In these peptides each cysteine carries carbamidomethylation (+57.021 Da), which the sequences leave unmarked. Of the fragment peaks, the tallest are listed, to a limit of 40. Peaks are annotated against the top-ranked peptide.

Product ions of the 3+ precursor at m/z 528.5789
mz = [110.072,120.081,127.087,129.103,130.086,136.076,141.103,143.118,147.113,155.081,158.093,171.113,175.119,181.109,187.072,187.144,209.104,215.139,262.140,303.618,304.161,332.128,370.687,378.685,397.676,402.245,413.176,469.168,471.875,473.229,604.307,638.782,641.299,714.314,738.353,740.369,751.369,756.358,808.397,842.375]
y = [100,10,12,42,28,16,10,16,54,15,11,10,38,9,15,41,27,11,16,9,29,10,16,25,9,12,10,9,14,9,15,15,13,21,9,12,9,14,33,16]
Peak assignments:
175.119 → y1
402.245 → y3
604.307 → y5
751.369 → y6
808.397 → y7
473.229 → y8++
638.782 → y11++
471.875 → y12+++
171.113 → b2
158.093 → y1-NH3
143.118 → a2
469.168 → int(HSDE)
110.072 → imm. H
120.081 → imm. F
Proposed sequence: VAHSDEHGFSDQVR (99%)
PTMs: none; Chemical formula: C66H98N22O24; Calculated mass: 1582.7124 Da; Share of listed intensity explained: 38%; Bonds covered: 8 of 13; Organism: Caenorhabditis elegans; Residues whose order the peaks leave open: V1-A2, S4-E6, S10-D11, Q12-V13

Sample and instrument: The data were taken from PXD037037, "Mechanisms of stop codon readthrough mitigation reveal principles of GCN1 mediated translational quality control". Species listed for the study: Caenorhabditis elegans and Homo sapiens. The enzyme used for digestion was trypsin. Spectra were recorded on Q Exactive HF using HCD fragmentation.